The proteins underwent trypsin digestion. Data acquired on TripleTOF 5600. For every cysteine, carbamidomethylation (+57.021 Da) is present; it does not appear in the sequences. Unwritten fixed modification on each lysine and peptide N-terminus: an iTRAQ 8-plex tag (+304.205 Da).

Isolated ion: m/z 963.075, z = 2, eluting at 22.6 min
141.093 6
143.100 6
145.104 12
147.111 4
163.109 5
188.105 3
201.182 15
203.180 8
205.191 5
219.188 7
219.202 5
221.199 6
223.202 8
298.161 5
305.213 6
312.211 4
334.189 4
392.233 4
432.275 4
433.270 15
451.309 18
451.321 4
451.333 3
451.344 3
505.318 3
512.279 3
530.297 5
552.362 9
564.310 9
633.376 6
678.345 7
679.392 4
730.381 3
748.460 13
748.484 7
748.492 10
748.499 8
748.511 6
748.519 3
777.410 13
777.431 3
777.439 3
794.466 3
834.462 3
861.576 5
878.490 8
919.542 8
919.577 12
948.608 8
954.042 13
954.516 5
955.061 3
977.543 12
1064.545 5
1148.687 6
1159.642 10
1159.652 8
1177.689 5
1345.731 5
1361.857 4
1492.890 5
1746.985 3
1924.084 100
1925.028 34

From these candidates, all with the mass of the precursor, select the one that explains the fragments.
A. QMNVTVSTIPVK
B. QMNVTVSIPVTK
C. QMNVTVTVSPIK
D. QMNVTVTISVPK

QMNVTVSIPVTK, listed as B. b and y ions that find a matching peak: 10 for A, 12 for B, 10 for C and 9 for D.

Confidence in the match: very strong
Marked peaks: [(451.321, "y1"), (552.362, "y2"), (748.484, "y4"), (861.576, "y5"), (948.608, "y6"), (1361.857, "y10"), (1492.890, "y11"), (433.270, "b1"), (564.310, "b2"), (678.345, "b3"), (777.431, "b4"), (977.543, "b6"), (1159.642, "b8-H2O"), (305.213, "intact tag")]